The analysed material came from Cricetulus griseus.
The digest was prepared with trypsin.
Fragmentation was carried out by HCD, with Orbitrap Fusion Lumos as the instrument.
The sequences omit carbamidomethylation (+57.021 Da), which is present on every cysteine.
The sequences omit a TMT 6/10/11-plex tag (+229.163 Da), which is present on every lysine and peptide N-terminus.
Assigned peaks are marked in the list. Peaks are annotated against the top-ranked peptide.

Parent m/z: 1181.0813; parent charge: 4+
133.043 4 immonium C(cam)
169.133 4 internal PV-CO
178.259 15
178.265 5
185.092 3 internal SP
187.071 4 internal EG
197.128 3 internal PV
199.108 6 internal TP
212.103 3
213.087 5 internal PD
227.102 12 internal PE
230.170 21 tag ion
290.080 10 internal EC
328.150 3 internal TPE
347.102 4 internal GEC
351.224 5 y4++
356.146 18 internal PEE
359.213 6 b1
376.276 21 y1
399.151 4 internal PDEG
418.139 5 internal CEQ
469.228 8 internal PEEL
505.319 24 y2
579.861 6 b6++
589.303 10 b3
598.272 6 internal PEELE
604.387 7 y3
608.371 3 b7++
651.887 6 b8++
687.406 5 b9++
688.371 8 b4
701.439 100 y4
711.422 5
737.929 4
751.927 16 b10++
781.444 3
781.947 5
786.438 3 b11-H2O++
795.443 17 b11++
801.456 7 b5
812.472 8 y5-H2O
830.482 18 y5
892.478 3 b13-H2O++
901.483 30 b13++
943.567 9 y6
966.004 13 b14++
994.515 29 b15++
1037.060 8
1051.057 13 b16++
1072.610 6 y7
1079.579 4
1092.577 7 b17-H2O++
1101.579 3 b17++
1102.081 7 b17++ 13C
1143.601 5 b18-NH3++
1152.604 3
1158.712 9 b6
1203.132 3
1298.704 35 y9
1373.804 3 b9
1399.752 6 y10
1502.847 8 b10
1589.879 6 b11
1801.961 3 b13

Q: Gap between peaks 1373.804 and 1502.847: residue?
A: Difference 129.043, in line with glutamate (E) (residue mass 129.043).

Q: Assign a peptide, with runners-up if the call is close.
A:
#1 ETEVLKGSAESPDEGITTTEGEGECEQTPEELEPVEK	99%

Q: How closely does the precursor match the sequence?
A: Calc. m/z 1181.0796, error +1.4 ppm.

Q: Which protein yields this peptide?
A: Microtubule-associated protein 1B isoform X2 (Map1b, A0A9J7GQS9), residues 917 to 953 (other genes whose proteins hold it: 1).